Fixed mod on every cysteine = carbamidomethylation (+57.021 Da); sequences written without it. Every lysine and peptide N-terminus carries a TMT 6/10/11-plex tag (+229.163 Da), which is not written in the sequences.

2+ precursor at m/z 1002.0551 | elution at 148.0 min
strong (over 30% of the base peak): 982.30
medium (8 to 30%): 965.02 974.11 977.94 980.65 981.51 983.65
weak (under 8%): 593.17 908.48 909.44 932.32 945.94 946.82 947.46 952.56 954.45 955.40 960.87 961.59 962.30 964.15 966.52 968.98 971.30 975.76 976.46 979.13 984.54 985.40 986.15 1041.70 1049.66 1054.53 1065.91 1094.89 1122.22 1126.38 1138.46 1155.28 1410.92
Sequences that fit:
  FSEPVYAAFWLSK 0.90
Chemical formula: C93[13C]8H145N17[15N]2O23
Calculated mass: 2002.0970 Da
Precursor mass error: -0.7 ppm
Intensity explained: 9%
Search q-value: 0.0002
Observed mass: 2002.096 Da
Residues the ladder does not order: F1-E3, P4-Y6, F9-K13
Interpreted peaks: y6 980.65, y5 909.44, y10 1410.92, b6 952.56

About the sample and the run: Sampled organism(s): Homo sapiens. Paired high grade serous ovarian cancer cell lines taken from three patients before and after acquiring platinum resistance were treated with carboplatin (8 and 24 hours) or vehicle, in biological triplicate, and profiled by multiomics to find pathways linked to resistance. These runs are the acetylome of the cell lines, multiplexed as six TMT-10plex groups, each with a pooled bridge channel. The sample: material: cells; health: high grade serous ovarian cancer; extract: acetyl-lysine peptide enrichment (acetylome); multiplexed conditions: cell line pairs (platinum-sensitive and resistant), carboplatin 8 h, 24 h or vehicle, plus bridge channel. The sample was digested using trypsin. The spectra come from Orbitrap Fusion, and fragmentation was by CID. Expect fragment mass errors of up to 0.5 m/z.